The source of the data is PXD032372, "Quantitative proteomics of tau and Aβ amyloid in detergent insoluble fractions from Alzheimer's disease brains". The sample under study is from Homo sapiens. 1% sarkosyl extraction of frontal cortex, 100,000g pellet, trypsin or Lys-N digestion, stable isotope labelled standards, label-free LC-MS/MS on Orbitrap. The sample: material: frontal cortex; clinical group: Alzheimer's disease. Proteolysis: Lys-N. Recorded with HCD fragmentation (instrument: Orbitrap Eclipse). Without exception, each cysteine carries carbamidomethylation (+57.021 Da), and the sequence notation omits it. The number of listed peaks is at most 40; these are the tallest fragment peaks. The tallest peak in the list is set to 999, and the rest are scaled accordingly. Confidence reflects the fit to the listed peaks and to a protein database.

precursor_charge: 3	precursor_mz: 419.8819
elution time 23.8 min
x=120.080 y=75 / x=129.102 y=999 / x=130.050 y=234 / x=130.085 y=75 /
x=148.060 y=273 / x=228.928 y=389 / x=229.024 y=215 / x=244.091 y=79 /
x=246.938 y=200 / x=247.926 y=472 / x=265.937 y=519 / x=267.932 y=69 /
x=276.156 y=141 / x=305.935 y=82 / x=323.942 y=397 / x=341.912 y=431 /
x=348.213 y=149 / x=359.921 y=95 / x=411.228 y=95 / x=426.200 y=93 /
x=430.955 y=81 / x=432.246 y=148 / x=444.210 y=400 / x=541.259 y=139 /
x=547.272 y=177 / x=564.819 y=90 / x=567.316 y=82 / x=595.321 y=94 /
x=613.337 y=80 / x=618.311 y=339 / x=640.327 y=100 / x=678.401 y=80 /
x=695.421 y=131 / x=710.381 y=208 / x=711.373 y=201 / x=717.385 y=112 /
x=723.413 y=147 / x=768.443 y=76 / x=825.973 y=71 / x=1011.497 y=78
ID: KDEAPVADGVEK
Est. probability: 0.99
Error: -0.8 ppm
Matched intensity: 37%
Bond coverage: 6 of 11
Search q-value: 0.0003
Protein: Neuromodulin (GAP43, P17677)
Residues: 69-80
Taxon: Homo sapiens
Stretches of unproven order: K1-A4, G9-V10, E11-K12
Explained peaks: y1-18 (129.102) | y1-17 (130.085) | y2 (276.156) | b4-18 (426.200) | y4 (432.246) | b4 (444.210) | b5 (541.259) | y5 (547.272) | y6 (618.311) | b6 (640.327) | b7 (711.373) | y7 (717.385)